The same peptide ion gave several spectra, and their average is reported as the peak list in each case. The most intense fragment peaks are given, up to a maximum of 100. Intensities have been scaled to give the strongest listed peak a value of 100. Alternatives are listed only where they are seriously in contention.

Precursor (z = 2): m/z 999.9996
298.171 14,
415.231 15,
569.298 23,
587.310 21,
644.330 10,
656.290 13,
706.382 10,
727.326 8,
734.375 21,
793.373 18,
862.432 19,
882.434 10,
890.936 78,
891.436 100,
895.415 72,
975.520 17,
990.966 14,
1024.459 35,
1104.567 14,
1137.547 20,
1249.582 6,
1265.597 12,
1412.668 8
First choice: AFPVTAFQLEPAAAEGDHK
Match probability: 0.99
PTMs: none
Backbone bonds with an ion: 9 of 18
Order not fixed by the main ion series: A1-F2, P3-V4, T5-A6, P11-A12, A14-K19
Peak assignments: 891.44 y17++ isotope, 890.94 y17++, 895.42 y9, 1024.46 y10, 569.30 b6-H2O, 734.38 b7, 587.31 b6, 1137.55 y11, 862.43 b8, 975.52 b9, 415.23 b4, 1104.57 b10, 990.97 precursor-H2O++, 298.17 internal-PVT, 656.29 y6, 1265.60 y12, 882.43 y17-NH3++, 706.38 a7, 644.33 internal-PVTAFQ, 1412.67 y13, 727.33 y7

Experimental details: This one is from Zea mays. The experiment used CID for fragmentation.